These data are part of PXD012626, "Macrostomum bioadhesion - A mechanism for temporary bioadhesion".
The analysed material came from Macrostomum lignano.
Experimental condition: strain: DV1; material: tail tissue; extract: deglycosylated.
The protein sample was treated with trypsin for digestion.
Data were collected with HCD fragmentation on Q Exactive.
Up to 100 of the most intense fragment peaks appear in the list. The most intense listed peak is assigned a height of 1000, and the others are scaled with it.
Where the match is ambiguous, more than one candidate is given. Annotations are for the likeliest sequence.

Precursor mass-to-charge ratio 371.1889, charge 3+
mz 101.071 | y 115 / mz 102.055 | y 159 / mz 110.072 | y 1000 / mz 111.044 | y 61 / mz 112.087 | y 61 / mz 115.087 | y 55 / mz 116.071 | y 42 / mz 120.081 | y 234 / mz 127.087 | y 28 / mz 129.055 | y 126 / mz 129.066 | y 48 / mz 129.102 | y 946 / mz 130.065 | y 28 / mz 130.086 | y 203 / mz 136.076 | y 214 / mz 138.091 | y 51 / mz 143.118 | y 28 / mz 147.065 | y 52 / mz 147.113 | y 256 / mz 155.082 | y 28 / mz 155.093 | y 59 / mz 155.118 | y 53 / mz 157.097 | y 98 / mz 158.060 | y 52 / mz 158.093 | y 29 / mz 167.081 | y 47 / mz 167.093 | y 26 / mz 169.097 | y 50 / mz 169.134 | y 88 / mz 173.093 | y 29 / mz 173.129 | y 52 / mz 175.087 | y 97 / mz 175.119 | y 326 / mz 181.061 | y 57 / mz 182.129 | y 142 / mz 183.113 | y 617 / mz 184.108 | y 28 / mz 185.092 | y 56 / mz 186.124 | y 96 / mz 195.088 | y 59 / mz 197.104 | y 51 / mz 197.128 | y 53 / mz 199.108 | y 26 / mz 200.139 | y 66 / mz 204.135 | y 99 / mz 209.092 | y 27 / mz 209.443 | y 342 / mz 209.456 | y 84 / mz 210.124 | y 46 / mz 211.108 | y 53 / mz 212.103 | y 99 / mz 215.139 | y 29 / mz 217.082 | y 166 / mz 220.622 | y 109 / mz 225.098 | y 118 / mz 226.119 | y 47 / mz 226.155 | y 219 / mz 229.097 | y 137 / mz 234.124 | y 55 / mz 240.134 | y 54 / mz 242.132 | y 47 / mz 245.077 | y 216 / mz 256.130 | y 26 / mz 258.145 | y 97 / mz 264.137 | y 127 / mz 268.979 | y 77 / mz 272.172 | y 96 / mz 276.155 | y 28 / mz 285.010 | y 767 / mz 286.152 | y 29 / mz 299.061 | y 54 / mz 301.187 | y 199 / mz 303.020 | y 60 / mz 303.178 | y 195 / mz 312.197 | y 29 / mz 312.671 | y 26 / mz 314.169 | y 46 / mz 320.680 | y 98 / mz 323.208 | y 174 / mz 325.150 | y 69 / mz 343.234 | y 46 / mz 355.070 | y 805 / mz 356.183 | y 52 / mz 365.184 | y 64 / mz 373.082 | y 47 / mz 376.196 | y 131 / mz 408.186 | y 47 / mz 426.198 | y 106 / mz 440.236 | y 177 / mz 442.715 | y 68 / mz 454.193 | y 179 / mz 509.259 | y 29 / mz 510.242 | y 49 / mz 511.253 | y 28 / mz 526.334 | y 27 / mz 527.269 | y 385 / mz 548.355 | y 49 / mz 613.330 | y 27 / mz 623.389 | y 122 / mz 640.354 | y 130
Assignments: 175.119 [y1 +R], 303.178 [y2 +Q], 440.236 [y3 +H], 220.622 [y3^2], 527.269 [y4 +S], 264.137 [y4^2], 640.354 [y5 +L], 320.680 [y5^2], 442.715 [y7^2 +DE], 158.093 [y1-NH3], 286.152 [y2-NH3], 509.259 [y4-H2O], 510.242 [y4-NH3], 376.196 [y6-H2O^2], 210.124 [b2-H2O], 211.108 [b2-NH3], 325.150 [b3-H2O], 454.193 [b4-H2O], 101.071 [a1], 200.139 [a2], 365.184 [p-H2O^3], 102.055 [imm. E], 110.072 [imm. H], 112.087 [imm. R-NH3]
First choice: QVDELSHQR (0.99)
Modifications: none; Elemental formula: C45H74N16O17; Calculated mass: 1110.5418 Da; Share of listed intensity explained: 29%; Measured neutral mass: 1110.545 Da; Order not shown by the fragments: Q1-V2, D3-E4